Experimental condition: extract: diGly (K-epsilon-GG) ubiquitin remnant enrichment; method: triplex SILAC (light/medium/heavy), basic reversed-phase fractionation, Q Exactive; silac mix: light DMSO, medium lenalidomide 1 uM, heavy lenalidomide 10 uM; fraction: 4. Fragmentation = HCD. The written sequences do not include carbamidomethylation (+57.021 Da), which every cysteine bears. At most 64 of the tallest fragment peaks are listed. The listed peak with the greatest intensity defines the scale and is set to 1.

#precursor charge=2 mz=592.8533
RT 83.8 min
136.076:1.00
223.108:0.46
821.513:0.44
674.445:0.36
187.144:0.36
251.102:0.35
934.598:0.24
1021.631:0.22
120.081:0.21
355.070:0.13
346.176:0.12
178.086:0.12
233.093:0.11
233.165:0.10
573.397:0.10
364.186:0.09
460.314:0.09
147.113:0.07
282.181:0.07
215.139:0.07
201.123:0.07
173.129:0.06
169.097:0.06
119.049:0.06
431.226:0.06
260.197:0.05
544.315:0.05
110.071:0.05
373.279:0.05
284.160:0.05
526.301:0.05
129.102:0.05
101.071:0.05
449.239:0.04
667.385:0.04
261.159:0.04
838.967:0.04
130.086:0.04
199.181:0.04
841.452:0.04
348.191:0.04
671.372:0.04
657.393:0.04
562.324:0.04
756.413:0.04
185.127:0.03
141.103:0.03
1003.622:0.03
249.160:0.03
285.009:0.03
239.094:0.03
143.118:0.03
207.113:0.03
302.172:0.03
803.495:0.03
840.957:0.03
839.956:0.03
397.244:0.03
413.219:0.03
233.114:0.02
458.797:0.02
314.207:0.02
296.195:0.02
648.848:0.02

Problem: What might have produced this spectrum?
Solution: {"YSLFTLSLLK": "almost certain, 99%"}

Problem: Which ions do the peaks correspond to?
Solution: 120.081 immonium F, 129.102 y_1-H2O, 130.086 y_1-NH3, 136.076 immonium Y, 147.113 y_1, 173.129 int SL-CO, 187.144 int TL-CO, 201.123 int SL, 215.139 int TL, 223.108 a_2, 233.093 b_2-H2O, 233.165 int LF-CO, 251.102 b_2, 260.197 y_2, 261.159 int LF, 284.160 int TLS-H2O, 296.195 int LSL-H2O, 302.172 int TLS, 314.207 int LSL, 346.176 b_3-H2O, 348.191 int SLF, 364.186 b_3, 373.279 y_3, 449.239 int SLFT, 458.797 y_8-H2O++, 460.314 y_4, 573.397 y_5, 674.445 y_6, 803.495 y_7-H2O, 821.513 y_7, 934.598 y_8, 1003.622 y_9-H2O, 1021.631 y_9

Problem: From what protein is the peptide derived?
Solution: Ras GTPase-activating protein 2 (RASA2, Q15283), residues 763 to 772.

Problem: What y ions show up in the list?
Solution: y1, y2, y3, y4, y5, y6, y7, y8 and y9.

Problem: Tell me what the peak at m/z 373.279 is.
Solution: m/z 373.279, ion y_3, the last 3 residues (LLK), charge 1+.